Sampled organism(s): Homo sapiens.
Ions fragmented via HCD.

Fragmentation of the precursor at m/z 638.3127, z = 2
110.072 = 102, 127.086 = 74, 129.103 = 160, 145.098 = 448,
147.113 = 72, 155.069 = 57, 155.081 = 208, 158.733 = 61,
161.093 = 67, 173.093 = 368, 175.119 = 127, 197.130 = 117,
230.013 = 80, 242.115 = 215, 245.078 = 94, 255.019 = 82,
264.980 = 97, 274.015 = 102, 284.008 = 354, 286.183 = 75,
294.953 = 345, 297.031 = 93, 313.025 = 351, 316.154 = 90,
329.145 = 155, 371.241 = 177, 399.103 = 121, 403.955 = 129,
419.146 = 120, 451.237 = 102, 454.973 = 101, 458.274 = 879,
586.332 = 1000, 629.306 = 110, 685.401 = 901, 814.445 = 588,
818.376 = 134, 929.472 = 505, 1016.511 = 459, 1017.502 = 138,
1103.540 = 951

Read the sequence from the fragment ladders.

Precursor m/z 638.3127, charge 2+, neutral mass 1274.611 Da.

y ladder from the C-terminus, baseline water + proton = 19.018:
y1 175.119: +156.101 = R
y3 371.241: +196.122 = maybe P + V; order not shown
y4 458.274: +87.033 = S
y5 586.332: +128.058 = Q
y6 685.401: +99.069 = V
y7 814.445: +129.044 = E
y8 929.472: +115.027 = D
y9 1016.511: +87.039 = S
y10 1103.540: +87.029 = S
MH+ exceeds the last y ion by 172.08, corresponding to maybe A + T; order not shown

From these steps alone: {172.08}SSDEVQS{196.122}R.

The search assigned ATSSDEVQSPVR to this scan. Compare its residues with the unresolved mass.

AT weighs 172.085, for the gap of 172.08.
PV weighs 196.121, for the gap of 196.122.
Calculated mass 1274.610 Da; observed 1274.611 Da.

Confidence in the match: confident
Peak identities: a2 = 145.10; b2-H2O = 155.08; b2 = 173.09; y1 = 175.12; internal-PV = 197.13; b3-H2O = 242.12; internal-DE = 245.08; b4-H2O = 329.15; y3 = 371.24; y4 = 458.27; y5 = 586.33; precursor-H2O(2+) = 629.31; y6 = 685.40; y7 = 814.45; y8 = 929.47; y9 = 1016.51; y10 = 1103.54